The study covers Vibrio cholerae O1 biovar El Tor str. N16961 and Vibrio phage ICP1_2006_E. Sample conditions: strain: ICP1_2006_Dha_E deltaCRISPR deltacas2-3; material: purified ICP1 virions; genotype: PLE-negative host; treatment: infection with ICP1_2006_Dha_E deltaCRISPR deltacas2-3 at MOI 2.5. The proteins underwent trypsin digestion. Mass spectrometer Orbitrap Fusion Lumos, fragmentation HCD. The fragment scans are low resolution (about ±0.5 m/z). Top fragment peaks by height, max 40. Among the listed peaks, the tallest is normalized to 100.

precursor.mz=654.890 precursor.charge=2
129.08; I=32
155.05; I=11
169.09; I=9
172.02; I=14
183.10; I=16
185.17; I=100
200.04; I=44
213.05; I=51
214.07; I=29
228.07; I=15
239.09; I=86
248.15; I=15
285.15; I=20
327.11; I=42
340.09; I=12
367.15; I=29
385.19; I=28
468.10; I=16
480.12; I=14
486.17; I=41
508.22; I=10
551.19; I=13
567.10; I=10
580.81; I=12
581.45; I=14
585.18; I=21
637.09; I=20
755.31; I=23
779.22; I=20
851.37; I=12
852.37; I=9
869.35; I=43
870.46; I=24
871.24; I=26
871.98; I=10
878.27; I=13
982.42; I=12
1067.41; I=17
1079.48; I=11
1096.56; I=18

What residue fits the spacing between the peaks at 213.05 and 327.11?
A difference of 114.06 is observed; it matches asparagine (N), residue mass 114.04.

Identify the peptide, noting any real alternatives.
IVNINGLVTHTK (99%)

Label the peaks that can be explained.
m/z 248.15: y2
m/z 385.19: y3
m/z 486.17: y4
m/z 585.18: y5
m/z 755.31: y7
m/z 869.35: y8
m/z 982.42: y9
m/z 1096.56: y10
m/z 213.05: b2
m/z 327.11: b3
m/z 129.08: y1-H2O
m/z 367.15: y3-H2O
m/z 468.10: y4-H2O
m/z 851.37: y8-H2O
m/z 1079.48: y10-NH3
m/z 185.17: a2
m/z 870.46: y8 13C